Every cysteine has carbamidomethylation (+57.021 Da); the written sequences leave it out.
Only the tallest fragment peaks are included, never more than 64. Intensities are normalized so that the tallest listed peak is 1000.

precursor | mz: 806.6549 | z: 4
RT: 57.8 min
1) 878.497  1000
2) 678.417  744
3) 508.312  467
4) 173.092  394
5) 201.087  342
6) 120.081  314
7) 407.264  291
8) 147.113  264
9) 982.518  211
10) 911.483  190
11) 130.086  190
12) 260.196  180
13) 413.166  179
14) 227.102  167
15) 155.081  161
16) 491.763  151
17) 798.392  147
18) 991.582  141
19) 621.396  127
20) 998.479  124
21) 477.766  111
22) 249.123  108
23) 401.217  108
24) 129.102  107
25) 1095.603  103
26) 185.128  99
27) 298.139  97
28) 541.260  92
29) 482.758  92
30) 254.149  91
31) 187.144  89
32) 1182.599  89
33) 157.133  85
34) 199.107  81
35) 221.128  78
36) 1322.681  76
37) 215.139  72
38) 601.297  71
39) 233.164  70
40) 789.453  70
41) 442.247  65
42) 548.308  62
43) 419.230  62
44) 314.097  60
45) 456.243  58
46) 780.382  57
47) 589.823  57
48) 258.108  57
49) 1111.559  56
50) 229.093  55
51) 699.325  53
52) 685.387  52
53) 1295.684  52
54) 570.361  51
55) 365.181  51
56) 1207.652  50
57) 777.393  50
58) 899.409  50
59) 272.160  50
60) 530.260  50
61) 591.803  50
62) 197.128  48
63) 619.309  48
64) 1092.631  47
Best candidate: AEPEADKGTVLALTENNFDDTIAEGITFIK selected as M+1 (moderate, 75%); else AEPEADKGTVLALTEN[+0.9840]NFDDTIAEGITFIK (very low, 10%); else AEPEADKGTVLALTENN[+0.9840]FDDTIAEGITFIK (very low, 5%)
From protein: Thioredoxin domain-containing protein 5 (TXNDC5, Q8NBS9)
Precursor neutral mass: 3222.590 Da (M+1 peak)
What each peak is under the best match:
  120.081 imm. F
  129.102 y1-18
  130.086 y1-17
  147.113 y1
  157.133 int LA-28
  173.092 a2
  185.128 int LA
  187.144 int LT-28
  197.128 int LT-18
  199.107 int EP-28
  201.087 b2
  215.139 int LT
  221.128 int TF-28
  227.102 int EP
  229.093 int NN
  249.123 int TF
  254.149 int GIT-18
  258.108 int AEG
  260.196 y2
  272.160 int GIT
  298.139 b3
  407.264 y3
  413.166 int PEAD
  419.230 int GITF
  508.312 y4
  541.260 int PEADK
  591.803 b12^2+
  621.396 y5
  678.417 y6
  789.453 y7-18
  878.497 y8
  899.409 b9
  991.582 y9
  998.479 b10
  1092.631 y10
  1111.559 b11
  1182.599 b12
  1207.652 y11
  1295.684 b13
  1322.681 y12

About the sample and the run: Species sampled: Homo sapiens. Note that fragmentation was by HCD.